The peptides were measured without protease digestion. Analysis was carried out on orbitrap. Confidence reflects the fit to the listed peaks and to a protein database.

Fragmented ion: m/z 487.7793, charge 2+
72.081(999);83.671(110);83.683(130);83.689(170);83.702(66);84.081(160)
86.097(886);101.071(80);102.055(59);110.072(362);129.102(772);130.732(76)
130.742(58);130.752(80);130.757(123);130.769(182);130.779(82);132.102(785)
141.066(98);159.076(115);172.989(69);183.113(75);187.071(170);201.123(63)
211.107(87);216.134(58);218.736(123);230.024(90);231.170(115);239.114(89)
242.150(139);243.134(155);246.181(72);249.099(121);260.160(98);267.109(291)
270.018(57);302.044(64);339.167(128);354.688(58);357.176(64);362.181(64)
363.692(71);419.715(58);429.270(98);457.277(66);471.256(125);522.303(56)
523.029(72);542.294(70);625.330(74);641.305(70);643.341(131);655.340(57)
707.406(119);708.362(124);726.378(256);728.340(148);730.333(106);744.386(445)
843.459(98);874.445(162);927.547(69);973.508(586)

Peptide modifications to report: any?
No, none.

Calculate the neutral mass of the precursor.
(m/z − 1.00728) × 2 = 973.544 Da.

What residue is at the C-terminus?
Leucine or isoleucine, written L/I.

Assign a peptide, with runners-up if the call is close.
GEGKVATTVI, firm

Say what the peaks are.
132.10 [y1] | 231.17 [y2] | 187.07 [b2] | 471.26 [b5] | 542.29 [b6] | 643.34 [b7] | 744.39 [b8] | 843.46 [b9] | 625.33 [b7-H2O] | 726.38 [b8-H2O] | 363.69 [b8-H2O++] | 159.08 [a2] | 183.11 [internal TV-H2O] | 201.12 [internal TV] | 72.08 [V immonium] | 84.08 [K-NH3 immonium] | 86.10 [L/I immonium] | 102.06 [E immonium]

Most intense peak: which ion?
The peak at m/z 72.081 is V immonium: the immonium ion of valine.

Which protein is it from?
Plasma protease C1 inhibitor (SERPING1, P05155), residues 41 to 50.

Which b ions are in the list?
b2, b5, b6, b7, b8 and b9.